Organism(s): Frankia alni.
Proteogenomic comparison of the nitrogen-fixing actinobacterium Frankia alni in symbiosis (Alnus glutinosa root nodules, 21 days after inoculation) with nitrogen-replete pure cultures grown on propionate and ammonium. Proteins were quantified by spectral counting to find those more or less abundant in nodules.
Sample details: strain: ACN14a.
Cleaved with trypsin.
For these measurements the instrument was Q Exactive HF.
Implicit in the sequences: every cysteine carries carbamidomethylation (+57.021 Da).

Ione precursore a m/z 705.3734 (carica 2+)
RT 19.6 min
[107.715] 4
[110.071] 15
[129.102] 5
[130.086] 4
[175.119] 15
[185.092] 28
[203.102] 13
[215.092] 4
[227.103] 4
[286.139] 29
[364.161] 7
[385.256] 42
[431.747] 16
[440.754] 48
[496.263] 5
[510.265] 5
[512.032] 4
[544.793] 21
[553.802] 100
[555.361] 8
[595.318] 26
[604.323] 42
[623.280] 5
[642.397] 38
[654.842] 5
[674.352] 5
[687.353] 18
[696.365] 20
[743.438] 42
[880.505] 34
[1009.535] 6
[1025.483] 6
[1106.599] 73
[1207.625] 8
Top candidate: TTTPEHTSAVPLR (confidence 99%)
Modified residues: none | Elemental formula: C60H100N18O21 | Precursor mass error: +0.9 ppm | Explained intensity: 93% | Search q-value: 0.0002 | Species: Frankia alni | Measured neutral mass: 1408.732 Da
Labelled peaks: {"y1": 175.119, "y3": 385.256, "y5": 555.361, "y6": 642.397, "y7": 743.438, "y8": 880.505, "y8++": 440.754, "y9": 1009.535, "y10": 1106.599, "y10++": 553.802, "y11": 1207.625, "y11++": 604.323, "y12++": 654.842, "b2": 203.102, "b10": 1025.483, "y8-H2O++": 431.747, "y9-H2O++": 496.263, "y10-H2O++": 544.793, "y11-H2O++": 595.318, "b2-H2O": 185.092, "b3-H2O": 286.139, "prec-H2O++": 696.365, "int. PE": 227.103, "int. PEH": 364.161, "int. PEHTSA": 623.280, "imm H": 110.071}